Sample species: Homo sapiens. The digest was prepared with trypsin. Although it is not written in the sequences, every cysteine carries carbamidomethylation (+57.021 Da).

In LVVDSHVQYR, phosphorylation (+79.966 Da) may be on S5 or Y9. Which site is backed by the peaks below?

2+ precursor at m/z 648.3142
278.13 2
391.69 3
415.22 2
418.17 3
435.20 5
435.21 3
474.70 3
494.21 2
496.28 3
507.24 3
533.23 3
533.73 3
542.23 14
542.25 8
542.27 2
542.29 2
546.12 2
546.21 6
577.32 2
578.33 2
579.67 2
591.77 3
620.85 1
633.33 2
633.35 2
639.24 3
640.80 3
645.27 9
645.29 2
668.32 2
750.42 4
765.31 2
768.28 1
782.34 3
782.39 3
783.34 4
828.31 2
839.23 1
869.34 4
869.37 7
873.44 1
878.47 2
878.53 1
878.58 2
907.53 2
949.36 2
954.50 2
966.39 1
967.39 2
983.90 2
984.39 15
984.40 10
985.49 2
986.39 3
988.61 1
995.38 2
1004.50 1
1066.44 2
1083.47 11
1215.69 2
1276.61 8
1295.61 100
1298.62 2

The modification resides on Y9; written in full, LVVDSHVQY(+79.97)R. The assignment to Y9 agrees with y3 at 546.21, y4 at 645.27 and b7 at 750.42, while the assignment to S5 does not.

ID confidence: near certain, 99%
What each peak is:
mz,ion
435.20,y6(2+)
496.28,b5-18
533.23,y8-18(2+)
542.23,y8(2+)
546.21,y3
591.77,y9(2+)
633.33,b6-18
645.27,y4
750.42,b7
765.31,y5-17
782.34,y5
869.37,y6
878.47,b8
966.39,y7-18
984.39,y7
1066.44,y8-17
1083.47,y8
1295.61,precursor